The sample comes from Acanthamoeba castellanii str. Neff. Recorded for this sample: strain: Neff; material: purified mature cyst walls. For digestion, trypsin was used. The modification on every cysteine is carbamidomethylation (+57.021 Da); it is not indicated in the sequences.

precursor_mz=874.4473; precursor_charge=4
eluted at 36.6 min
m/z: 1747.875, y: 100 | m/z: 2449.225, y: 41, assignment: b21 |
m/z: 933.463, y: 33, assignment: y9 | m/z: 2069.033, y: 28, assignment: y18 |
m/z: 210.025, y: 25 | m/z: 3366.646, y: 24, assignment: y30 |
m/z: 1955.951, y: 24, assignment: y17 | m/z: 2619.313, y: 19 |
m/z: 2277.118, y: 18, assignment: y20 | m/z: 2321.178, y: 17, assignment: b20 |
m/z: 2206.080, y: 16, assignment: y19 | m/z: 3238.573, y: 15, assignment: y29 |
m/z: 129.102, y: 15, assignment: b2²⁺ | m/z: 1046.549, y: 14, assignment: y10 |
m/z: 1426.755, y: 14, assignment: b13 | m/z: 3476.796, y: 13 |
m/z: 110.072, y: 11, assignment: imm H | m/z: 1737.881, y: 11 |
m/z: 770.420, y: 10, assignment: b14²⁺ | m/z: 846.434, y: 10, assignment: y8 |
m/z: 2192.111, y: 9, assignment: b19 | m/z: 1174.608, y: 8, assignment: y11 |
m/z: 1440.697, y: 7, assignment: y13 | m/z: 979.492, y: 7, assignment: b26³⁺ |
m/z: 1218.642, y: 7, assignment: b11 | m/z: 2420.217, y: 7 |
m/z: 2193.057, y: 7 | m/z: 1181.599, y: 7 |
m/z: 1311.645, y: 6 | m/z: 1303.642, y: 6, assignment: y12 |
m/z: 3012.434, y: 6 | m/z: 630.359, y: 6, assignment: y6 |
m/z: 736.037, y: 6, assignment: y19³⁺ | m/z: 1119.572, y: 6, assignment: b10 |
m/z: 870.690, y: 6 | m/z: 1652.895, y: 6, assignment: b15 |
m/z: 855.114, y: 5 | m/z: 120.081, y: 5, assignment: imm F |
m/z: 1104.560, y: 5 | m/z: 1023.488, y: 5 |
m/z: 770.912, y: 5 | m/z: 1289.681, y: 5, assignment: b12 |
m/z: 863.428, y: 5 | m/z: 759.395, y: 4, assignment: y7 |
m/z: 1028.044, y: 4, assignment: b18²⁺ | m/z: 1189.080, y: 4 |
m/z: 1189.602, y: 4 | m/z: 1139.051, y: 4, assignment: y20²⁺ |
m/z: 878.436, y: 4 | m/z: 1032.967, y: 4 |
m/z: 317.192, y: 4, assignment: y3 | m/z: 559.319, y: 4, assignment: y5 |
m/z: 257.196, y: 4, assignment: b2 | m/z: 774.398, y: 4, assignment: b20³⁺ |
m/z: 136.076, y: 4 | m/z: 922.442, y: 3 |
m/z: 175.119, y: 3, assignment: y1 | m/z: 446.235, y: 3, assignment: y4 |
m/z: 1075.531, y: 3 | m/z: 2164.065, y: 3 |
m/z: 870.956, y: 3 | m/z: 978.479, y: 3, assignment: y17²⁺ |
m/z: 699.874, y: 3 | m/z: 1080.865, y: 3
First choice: KKAGVDEFPFVAHLLSWEHEQISSEALEAAR
Chance of being right: 0.99
Modified residues: none; Elemental formula: C158H240N42O48; Precursor mass error: -0.8 ppm; Intensity explained: 60%; Protein match: Ribosomal protein L10, putative (ACA1_061530, L8GXX4); Protein positions: 39-69; Species: Acanthamoeba castellanii; Stretches of unproven order: A3-F10, S16-E18